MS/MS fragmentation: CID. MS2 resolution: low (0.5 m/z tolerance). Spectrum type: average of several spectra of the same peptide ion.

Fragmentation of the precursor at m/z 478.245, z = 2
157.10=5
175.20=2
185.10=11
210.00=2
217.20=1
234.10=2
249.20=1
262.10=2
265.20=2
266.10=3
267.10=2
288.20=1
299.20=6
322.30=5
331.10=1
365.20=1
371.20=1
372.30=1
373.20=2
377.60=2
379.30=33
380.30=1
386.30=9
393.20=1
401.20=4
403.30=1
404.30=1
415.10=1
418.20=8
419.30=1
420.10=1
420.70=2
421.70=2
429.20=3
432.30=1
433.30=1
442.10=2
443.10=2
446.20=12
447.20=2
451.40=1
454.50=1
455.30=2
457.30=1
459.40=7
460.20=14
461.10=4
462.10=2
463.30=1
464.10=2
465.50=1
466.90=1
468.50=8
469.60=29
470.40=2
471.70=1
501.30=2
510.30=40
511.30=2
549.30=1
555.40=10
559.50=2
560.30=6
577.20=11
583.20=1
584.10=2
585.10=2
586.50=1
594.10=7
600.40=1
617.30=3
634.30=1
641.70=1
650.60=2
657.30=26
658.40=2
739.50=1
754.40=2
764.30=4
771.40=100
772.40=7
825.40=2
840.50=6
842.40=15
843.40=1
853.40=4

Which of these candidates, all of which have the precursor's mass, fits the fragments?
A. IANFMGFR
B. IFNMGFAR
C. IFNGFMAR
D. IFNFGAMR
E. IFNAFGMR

Answer: A
Matched fragment ions of the b and y series: 14 for A, 4 for B, 5 for C, 6 for D and 6 for E.

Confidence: 99%
What each peak is:
m/z 771.40: y6
m/z 510.30: y4
m/z 379.30: y3
m/z 657.30: y5
m/z 842.40: y7
m/z 446.20: b4
m/z 577.20: b5
m/z 185.10: b2
m/z 386.30: y6^2
m/z 772.40: y6 iso1
m/z 560.30: b5-NH3
m/z 299.20: b3
m/z 322.30: y2
m/z 764.30: b7-NH3
m/z 617.30: b6-NH3
m/z 429.20: b4-NH3
m/z 447.20: b4 iso1
m/z 754.40: y6-NH3
m/z 175.20: y1
m/z 511.30: y4 iso1
m/z 658.40: y5 iso1
m/z 843.40: y7 iso1
m/z 380.30: y3 iso1